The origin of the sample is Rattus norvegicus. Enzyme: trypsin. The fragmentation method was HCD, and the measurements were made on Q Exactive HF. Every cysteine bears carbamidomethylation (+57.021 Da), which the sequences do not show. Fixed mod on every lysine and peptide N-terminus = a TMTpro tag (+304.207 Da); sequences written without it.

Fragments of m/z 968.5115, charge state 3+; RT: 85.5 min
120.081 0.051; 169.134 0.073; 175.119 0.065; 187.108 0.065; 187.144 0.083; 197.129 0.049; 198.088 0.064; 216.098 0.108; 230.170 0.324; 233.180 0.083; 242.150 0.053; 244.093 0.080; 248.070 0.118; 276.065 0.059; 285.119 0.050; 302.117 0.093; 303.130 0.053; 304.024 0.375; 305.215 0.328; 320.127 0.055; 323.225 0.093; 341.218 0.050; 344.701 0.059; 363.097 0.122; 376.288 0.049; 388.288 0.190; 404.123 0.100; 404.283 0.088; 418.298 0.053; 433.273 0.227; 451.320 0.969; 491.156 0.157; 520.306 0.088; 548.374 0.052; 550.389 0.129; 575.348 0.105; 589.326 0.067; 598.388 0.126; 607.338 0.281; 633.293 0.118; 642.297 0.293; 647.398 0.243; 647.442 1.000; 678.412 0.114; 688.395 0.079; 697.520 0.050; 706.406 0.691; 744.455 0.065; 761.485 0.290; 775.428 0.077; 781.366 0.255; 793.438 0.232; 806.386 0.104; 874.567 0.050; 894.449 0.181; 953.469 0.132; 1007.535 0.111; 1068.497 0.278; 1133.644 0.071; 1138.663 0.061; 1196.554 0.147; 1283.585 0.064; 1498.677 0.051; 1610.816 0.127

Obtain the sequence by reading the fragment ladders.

The precursor ion at m/z 968.5115 carries charge 3+, so its neutral mass is 2902.513 Da.

y ions read from the C-terminal end; the starting point is water plus a proton (19.018):
y1 451.320: +432.302 = K(+304.21)
y2 550.389: +99.069 = V
y3 647.442: +97.053 = P
y4 761.485: +114.043 = N
y5 874.567: +113.082 = L/I
MH+ minus the last y ion: 2028.95 = a gap, left open

b-ion ladder, read starting at the N-terminus, from a single proton (1.007):
b1 433.273: +432.266 = Q with the terminal +304.21
b2 520.306: +87.033 = S
b3 607.338: +87.032 = S
b4 706.406: +99.068 = V
b5 793.438: +87.032 = S
b6 953.469: +160.031 = C(+57.02)
b7 1068.497: +115.028 = D
b8 1196.554: +128.057 = Q
b9 1283.585: +87.031 = S
b11 1498.677: +215.092 = possibly N + T, or Q + S

The complement of y 874.567 lies 531.28 from b 1498.677: a gap, left open

The steps fix QSSVSCDQS<gap 215.092><gap 531.28>LNPVK, where a mass stands for residues that they leave open. Leu and Ile weigh the same, so both are written L.

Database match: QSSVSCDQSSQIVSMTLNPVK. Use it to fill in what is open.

- SQ: calculated 215.091, observed 215.092
- IVSMT: calculated 531.273, observed 531.28
Whole peptide: calculated 2902.503 Da, measured 2902.513.

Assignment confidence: secure, 99%
Fragment annotation:
647.442,y3
451.320,y1
706.406,b4
305.215,intact tag
761.485,y4
607.338,b3
1068.497,b7
793.438,b5
433.273,b1
491.156,SCDQ internal
1196.554,b8
953.469,b6
550.389,y2
363.097,SCD internal
248.070,SC internal
678.412,a4
216.098,QS internal
404.123,CDQ internal
302.117,SMT-H2O internal
520.306,b2
244.093,DQ internal
688.395,b4-H2O
775.428,b5-H2O
169.134,PV-CO internal
589.326,b3-H2O
187.108,SV internal
744.455,y4-NH3
1283.585,b9
198.088,QS-H2O internal
276.065,CD internal
320.127,SMT internal
242.150,QI internal
303.130,QSS internal
1498.677,b11
341.218,QIV internal
285.119,QSS-H2O internal
874.567,y5
197.129,PV internal